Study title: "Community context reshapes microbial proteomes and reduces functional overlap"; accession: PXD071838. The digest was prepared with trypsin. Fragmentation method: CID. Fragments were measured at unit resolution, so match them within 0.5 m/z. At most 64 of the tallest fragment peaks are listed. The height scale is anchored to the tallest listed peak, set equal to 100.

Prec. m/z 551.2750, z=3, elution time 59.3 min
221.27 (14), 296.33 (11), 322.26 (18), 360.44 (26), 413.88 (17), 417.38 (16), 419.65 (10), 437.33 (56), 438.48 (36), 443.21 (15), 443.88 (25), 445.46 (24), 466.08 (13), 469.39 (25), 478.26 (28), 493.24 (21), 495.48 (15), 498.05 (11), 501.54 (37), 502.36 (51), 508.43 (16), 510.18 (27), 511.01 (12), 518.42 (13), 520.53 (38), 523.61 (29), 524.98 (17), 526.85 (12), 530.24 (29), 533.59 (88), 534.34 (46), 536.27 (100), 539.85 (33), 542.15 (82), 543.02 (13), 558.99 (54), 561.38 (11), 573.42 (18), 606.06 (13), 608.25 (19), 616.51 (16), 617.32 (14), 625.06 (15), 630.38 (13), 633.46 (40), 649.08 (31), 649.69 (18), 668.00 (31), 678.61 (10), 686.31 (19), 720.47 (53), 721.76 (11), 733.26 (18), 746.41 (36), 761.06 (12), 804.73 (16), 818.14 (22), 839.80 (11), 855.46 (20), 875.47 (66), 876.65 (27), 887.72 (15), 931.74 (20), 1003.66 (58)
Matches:
  FGLSEAQAQAIVDM(ox)R [high]
Theoretical neutral mass: 1650.8036 Da | Precursor error: -0.2 ppm | Intensity explained: 28% | Bond coverage: 8 of 14 | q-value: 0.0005 | Species: Butyrivibrio fibrisolvens | Precursor neutral mass: 1650.803 Da
Assigned peaks:
y2	322.26
y3	437.33
b10++	502.36
b5	534.34
y4	536.27
b11++	558.99
y12++	668.00
y6	720.47
b7	733.26
b10	1003.66